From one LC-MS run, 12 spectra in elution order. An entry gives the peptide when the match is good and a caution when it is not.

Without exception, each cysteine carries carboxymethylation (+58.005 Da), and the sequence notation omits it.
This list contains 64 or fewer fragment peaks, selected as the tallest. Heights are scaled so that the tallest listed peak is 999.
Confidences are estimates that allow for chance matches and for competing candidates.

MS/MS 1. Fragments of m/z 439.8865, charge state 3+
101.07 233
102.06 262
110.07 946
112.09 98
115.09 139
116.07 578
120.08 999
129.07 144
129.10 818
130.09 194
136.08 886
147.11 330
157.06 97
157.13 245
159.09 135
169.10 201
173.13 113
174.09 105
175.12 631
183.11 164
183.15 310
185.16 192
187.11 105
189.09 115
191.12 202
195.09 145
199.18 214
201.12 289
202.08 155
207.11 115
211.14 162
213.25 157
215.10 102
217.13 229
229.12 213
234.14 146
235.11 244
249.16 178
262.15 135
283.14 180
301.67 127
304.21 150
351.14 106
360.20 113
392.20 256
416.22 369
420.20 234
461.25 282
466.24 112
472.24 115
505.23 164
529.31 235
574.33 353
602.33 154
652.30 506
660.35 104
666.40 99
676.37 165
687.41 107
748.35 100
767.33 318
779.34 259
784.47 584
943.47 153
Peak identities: 102.06 = immonium E, 112.09 = immonium R-NH3, 175.12 = y1, 262.15 = y2, 416.22 = y4
Proposed sequence: KETEGGAATGGPSR (40%); or another sequence or form (60%)
Observed mass: 1316.638 Da

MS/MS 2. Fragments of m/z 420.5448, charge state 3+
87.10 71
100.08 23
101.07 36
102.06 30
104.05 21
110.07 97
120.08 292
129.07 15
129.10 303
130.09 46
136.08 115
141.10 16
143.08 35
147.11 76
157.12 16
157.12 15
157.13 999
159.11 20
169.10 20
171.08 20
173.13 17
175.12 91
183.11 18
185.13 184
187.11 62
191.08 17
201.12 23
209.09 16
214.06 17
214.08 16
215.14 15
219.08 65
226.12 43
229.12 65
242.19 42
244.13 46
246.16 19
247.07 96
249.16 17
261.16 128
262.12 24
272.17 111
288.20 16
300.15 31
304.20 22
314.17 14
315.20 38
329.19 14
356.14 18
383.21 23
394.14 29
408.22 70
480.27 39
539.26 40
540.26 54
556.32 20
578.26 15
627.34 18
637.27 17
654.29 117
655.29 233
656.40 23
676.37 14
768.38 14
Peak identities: 104.05 = immonium M, 110.07 = immonium H, 120.08 = immonium F, 136.08 = immonium Y, 175.12 = y1, 191.08 = a2, 219.08 = b2, 246.16 = y2, 314.17 = y5 2+, 356.14 = b3, 383.21 = y3, 480.27 = y4, 627.34 = y5
Proposed sequence: SMHYIFPHAR at M+1 (85%); or another sequence or form (15%)
Formula: C58H83N17O13S; Intensity explained: 19%; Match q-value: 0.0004; Observed mass: 1258.613 Da (M+1 peak)

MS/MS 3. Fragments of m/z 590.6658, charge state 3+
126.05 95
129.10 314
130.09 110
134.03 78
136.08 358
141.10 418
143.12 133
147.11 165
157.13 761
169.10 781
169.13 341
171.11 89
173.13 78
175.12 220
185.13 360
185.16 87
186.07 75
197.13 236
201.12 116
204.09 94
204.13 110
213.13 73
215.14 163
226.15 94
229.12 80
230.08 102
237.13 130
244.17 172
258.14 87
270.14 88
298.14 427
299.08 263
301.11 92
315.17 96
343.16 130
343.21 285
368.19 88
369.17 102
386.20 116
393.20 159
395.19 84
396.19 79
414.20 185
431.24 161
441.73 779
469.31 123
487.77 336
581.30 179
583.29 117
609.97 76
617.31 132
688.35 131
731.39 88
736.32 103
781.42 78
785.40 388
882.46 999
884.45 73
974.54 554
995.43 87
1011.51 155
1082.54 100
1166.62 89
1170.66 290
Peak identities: 129.10 = y1-H2O, 130.09 = y1-NH3, 147.11 = y1, 157.13 = a2, 185.13 = b2, 226.15 = y2-H2O, 230.08 = internal-GGD, 244.17 = y2, 343.16 = internal-LGGD, 369.17 = internal-PSSP, 386.20 = a5, 396.19 = b5-H2O, 414.20 = b5, 469.31 = y4, 487.77 = y9 2+, 974.54 = y9, 1170.66 = y11
Proposed sequence: ALGGDLAPVPSSPHPKPK at M+2 (90%)
Formula: C80H130N22O23; Intensity explained: 30%; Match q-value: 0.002; Observed mass: 1768.976 Da (M+2 peak)

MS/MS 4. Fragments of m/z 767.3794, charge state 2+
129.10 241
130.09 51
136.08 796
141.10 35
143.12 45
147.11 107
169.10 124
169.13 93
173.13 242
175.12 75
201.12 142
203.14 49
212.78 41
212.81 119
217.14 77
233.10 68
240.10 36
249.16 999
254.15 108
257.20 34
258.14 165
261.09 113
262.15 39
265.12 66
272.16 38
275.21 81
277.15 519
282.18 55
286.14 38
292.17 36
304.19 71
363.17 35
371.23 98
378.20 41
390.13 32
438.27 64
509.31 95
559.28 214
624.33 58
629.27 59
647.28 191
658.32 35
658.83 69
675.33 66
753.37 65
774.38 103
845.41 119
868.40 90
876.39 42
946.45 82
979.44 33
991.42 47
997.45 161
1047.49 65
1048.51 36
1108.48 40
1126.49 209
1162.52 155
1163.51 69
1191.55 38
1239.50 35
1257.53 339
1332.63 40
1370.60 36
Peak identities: 173.13 = a2, 175.12 = y1, 201.12 = b2, 258.14 = b3, 262.15 = y2, 286.14 = internal-GLD, 371.23 = b4, 559.28 = y5, 658.32 = y13-NH3 2+, 774.38 = y7, 845.41 = y8, 946.45 = y9, 1047.49 = y10, 1162.52 = y11, 1332.63 = y13
Proposed sequence: SIGLDTTASQPAESR at M+1 (99%)
Formula: C62H105N19O26; Intensity explained: 21%; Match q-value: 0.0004; Observed mass: 1532.744 Da (M+1 peak)

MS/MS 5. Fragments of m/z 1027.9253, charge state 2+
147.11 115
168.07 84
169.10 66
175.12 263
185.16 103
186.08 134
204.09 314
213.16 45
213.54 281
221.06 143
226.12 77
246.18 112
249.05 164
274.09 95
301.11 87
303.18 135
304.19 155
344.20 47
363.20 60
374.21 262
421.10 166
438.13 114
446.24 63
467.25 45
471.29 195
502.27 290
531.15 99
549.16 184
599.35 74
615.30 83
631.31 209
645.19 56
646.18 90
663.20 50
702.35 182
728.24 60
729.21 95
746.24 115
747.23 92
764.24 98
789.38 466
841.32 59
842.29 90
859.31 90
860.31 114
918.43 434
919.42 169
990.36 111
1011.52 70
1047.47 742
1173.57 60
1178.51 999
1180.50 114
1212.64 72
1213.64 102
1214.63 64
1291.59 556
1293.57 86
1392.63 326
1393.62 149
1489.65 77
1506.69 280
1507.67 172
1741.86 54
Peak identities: 175.12 = y1, 221.06 = a2, 249.05 = b2, 301.11 = internal-GDQ, 303.18 = y2, 374.21 = y3, 421.10 = b4, 502.27 = y4, 531.15 = b5-H2O, 549.16 = b5, 631.31 = y5, 645.19 = b6-H2O, 646.18 = b6-NH3, 663.20 = b6, 702.35 = y6, 746.24 = b7-H2O, 747.23 = b7-NH3, 764.24 = b7, 789.38 = y7, 859.31 = b8-H2O, 860.31 = b8-NH3, 918.43 = y8, 990.36 = b9-H2O, 1047.47 = y9, 1178.51 = y10, 1291.59 = y11, 1392.63 = y12, 1489.65 = y13-NH3, 1506.69 = y13
Proposed sequence: SCGDQNTLMEESAEQAQR (99%)
Formula: C78H127N25O36S2; Intensity explained: 65%; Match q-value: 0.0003; Observed mass: 2053.836 Da

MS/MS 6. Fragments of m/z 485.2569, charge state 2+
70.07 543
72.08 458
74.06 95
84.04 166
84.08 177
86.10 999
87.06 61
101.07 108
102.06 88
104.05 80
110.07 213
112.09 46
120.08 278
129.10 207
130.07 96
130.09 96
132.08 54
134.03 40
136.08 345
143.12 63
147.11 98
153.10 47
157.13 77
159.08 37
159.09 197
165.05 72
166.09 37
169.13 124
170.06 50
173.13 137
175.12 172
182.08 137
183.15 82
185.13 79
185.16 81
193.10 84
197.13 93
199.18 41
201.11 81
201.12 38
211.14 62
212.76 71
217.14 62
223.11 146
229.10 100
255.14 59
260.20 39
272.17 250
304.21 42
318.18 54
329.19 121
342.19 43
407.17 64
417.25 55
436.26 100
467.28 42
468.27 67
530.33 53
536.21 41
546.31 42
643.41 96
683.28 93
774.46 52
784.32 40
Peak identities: 84.04 = immonium E-H2O, 84.08 = immonium K-NH3, 86.10 = immonium L/I, 101.07 = immonium Q, 102.06 = immonium E, 120.08 = immonium F, 136.08 = immonium Y, 182.08 = y1
Proposed sequence: KAEAFQLY (25%); or another sequence or form (75%)
Observed mass: 968.499 Da

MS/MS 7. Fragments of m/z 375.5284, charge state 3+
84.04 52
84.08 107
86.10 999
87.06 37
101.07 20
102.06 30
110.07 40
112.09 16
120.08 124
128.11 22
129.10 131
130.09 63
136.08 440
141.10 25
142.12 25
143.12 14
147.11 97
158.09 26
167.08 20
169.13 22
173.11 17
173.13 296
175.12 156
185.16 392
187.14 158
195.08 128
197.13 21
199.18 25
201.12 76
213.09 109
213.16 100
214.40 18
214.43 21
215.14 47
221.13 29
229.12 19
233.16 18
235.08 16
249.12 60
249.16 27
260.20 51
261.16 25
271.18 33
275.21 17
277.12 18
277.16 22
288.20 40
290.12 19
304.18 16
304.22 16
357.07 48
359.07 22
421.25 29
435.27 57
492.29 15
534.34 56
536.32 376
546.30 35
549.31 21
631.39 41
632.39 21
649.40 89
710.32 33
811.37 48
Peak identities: 84.08 = immonium K-NH3, 86.10 = immonium L/I, 129.10 = y1-H2O, 130.09 = y1-NH3, 147.11 = y1, 173.13 = a2, 201.12 = b2, 275.21 = y2, 549.31 = y4, 710.32 = y5, 811.37 = y6
Proposed sequence: SLITCLCKK (85%); or another sequence or form (15%)
Formula: C47H85N11O16S2; Intensity explained: 36%; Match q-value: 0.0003; Observed mass: 1123.563 Da

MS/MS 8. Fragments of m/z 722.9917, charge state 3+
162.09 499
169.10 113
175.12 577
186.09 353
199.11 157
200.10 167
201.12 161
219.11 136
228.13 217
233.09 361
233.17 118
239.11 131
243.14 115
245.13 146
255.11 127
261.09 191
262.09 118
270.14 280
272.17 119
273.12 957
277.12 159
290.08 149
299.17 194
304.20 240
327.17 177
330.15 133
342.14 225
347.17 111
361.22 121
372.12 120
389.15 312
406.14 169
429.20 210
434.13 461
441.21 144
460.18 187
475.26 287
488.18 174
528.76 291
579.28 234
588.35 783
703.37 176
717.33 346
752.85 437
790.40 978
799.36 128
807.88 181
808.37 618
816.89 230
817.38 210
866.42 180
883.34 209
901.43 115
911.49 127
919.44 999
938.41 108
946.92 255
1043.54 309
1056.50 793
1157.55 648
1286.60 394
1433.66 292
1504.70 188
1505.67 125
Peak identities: 175.12 = y1, 186.09 = internal-GQ, 200.10 = internal-QA, 219.11 = internal-AF, 228.13 = internal-VQ, 233.09 = internal-CV-CO, 245.13 = a3, 255.11 = b3-H2O, 261.09 = internal-CV, 262.09 = internal-QC-CO, 273.12 = b3, 277.12 = internal-FE, 290.08 = internal-QC, 299.17 = internal-VQA, 347.17 = internal-QAF, 361.22 = y3, 406.14 = a4, 434.13 = b4, 460.18 = internal-CVQA, 475.26 = y4, 528.76 = y9 2+, 579.28 = y10 2+, 588.35 = y5, 703.37 = y6, 717.33 = y12 2+, 752.85 = y13 2+, 790.40 = y7, 807.88 = y14-H2O 2+, 808.37 = y14-NH3 2+, 816.89 = y14 2+, 866.42 = y15 2+, 901.43 = y8-H2O, 919.44 = y8, 938.41 = y16-NH3 2+, 946.92 = y16 2+, 1056.50 = y9, 1157.55 = y10, 1286.60 = y11, 1433.66 = y12, 1504.70 = y13
Proposed sequence: SGQCVQAFETHESDINSVR at M+2 (99%)
Formula: C88H137N27O35S; Intensity explained: 75%; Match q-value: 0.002; Observed mass: 2165.953 Da (M+2 peak)

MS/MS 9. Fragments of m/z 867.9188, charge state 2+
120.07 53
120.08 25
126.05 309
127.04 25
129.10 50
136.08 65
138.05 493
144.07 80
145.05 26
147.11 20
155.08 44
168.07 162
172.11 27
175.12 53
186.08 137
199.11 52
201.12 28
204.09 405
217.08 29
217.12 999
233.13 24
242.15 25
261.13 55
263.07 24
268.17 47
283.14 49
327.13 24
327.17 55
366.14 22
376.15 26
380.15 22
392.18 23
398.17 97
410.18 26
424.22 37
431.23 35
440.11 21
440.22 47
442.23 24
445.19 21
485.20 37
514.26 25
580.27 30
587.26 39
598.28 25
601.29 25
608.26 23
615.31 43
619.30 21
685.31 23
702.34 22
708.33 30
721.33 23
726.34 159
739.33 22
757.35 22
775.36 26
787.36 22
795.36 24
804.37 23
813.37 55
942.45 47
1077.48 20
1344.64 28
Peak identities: 120.07 = y1, 136.08 = immonium Y, 199.11 = y2-H2O, 217.12 = y2, 268.17 = internal-PGL, 283.14 = internal-PGQ, 327.17 = y3-H2O, 398.17 = internal-PGQD, 424.22 = b5-H2O, 431.23 = internal-PGLY, 442.23 = b5, 485.20 = internal-PGQDS, 598.28 = internal-PGQDSL, 775.36 = b8-H2O, 942.45 = y9
Proposed sequence: SSPGLYTSPGQDSLQPT (75%); or another sequence or form (25%)
Observed mass: 1733.823 Da

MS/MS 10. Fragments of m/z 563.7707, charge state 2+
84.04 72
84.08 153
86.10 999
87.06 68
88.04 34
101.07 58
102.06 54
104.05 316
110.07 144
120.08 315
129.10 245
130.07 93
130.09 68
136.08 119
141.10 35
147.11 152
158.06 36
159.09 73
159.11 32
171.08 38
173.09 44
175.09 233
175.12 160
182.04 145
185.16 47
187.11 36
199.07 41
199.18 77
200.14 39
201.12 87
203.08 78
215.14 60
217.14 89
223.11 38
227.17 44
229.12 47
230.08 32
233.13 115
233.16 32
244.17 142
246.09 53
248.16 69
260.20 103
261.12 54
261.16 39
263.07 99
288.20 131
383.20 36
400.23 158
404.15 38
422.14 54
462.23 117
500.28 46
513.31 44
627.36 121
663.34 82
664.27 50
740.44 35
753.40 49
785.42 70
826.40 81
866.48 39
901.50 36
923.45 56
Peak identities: 84.04 = immonium E-H2O, 84.08 = immonium K-NH3, 86.10 = immonium L/I, 102.06 = immonium E, 104.05 = immonium M, 129.10 = y1-H2O, 130.09 = y1-NH3, 136.08 = immonium Y, 147.11 = y1, 175.09 = a2, 203.08 = b2, 260.20 = y2, 404.15 = internal-CLE, 422.14 = internal-PYC, 462.23 = y7 2+, 663.34 = y5, 664.27 = internal-PYCLE, 826.40 = y6, 923.45 = y7
Proposed sequence: MAPYCLEIK at M+1 (80%); or another sequence or form (20%)
Observed mass: 1125.527 Da (M+1 peak)

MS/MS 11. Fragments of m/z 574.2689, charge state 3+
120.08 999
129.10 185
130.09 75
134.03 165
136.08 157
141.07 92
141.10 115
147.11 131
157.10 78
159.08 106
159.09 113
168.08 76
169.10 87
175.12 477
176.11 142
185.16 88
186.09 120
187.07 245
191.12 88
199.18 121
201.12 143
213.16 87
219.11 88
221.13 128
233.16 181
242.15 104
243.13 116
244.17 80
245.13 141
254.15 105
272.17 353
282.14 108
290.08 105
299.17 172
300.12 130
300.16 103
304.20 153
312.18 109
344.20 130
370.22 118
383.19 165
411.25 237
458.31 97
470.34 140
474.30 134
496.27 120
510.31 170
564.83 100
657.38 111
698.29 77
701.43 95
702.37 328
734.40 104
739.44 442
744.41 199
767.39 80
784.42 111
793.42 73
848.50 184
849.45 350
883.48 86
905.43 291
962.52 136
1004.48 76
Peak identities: 120.08 = immonium F, 168.08 = b2-H2O, 175.12 = y1, 186.09 = b2, 282.14 = b3-NH3, 299.17 = b3, 312.18 = y2, 411.25 = y3, 510.31 = y4, 657.38 = y5, 698.29 = b6-H2O, 744.41 = y6, 905.43 = y7
Proposed sequence: QGLQCQVCSFVVHR at M+1 (99%)
Formula: C72H114N22O23S2; Intensity explained: 31%; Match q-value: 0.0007; Observed mass: 1719.785 Da (M+1 peak)

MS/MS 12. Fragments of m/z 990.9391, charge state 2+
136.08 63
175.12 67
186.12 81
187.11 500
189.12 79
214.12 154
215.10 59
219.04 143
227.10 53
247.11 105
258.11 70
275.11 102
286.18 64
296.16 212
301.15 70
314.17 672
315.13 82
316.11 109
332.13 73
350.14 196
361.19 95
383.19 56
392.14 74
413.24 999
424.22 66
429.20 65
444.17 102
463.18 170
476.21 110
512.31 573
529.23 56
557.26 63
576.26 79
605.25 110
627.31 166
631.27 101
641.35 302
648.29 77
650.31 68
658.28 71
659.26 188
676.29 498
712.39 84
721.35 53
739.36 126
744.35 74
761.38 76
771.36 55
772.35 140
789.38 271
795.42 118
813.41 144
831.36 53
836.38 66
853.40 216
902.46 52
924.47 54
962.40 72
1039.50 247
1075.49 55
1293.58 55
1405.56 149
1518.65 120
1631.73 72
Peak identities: 136.08 = immonium Y, 189.12 = y2, 315.13 = b3, 332.13 = y3-H2O, 350.14 = y3, 444.17 = b4, 557.26 = b5, 1293.58 = y11, 1405.56 = b12, 1518.65 = b13, 1631.73 = b14
Proposed sequence: ADQELMTYSHDNIICGI (90%)
Formula: C83H129N21O31S2; Intensity explained: 11%; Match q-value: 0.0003; Observed mass: 1979.864 Da

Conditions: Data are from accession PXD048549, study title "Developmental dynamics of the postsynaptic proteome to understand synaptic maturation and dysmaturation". Species in the dataset: Callithrix jacchus and Mus musculus. The sample: health: normal; time: adult; extract: postsynaptic density fraction. Protease: trypsin. MS/MS on Q Exactive HF-X, fragmentation by HCD.